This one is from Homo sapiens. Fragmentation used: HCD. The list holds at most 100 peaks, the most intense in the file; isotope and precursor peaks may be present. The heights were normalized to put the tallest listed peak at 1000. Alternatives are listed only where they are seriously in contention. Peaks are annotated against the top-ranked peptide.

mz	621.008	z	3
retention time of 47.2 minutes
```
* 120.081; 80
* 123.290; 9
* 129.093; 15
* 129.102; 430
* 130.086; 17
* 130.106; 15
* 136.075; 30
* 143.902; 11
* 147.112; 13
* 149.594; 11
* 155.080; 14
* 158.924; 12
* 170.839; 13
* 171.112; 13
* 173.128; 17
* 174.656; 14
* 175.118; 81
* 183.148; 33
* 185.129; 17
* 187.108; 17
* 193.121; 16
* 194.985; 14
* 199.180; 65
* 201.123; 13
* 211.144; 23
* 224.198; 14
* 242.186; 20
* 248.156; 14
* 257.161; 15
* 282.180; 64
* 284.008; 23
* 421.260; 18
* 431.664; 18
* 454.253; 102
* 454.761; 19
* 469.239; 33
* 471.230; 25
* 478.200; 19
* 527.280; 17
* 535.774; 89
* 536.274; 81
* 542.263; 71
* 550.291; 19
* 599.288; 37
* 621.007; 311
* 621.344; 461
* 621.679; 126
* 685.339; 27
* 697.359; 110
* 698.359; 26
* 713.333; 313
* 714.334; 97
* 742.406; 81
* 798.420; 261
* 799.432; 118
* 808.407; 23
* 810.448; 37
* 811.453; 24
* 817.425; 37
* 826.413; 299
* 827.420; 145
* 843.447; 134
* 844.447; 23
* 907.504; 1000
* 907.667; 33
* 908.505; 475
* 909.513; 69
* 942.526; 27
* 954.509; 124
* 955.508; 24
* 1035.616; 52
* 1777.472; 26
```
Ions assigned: immonium F at 120.08; y1 at 175.12; int PL-28 at 183.15; int PL at 211.14; int LK at 242.19; y2-17 at 257.16; y3 at 421.26; y7^2+ at 454.25; b9-17^2+ at 469.24; b4 at 471.23; b5 at 542.26; y4 at 550.29; b6 at 599.29; prec^3+ at 621.01; prec^3+ M+1 at 621.34; prec^3+ M+2 at 621.68; a7 at 685.34; y5 at 697.36; y5 M+1 at 698.36; b7 at 713.33; b7 M+1 at 714.33; a8 at 798.42; b8-18 at 808.41; y6 at 810.45; y6 M+1 at 811.45; b8 at 826.41; b8 M+1 at 827.42; y7 at 907.50; y7 M+1 at 908.51; y7 M+2 at 909.51; b9 at 954.51; b9 M+1 at 955.51
Top hit: REANAGNLKPLFEFVR
Match probability: 99%
Formula: C84H133N25O23 | Theoretical neutral mass: 1860.0006 Da | Intensity explained: 73% | Neutral mass: 1860.002 Da | Order taken from the database: R1-N4, F14-V15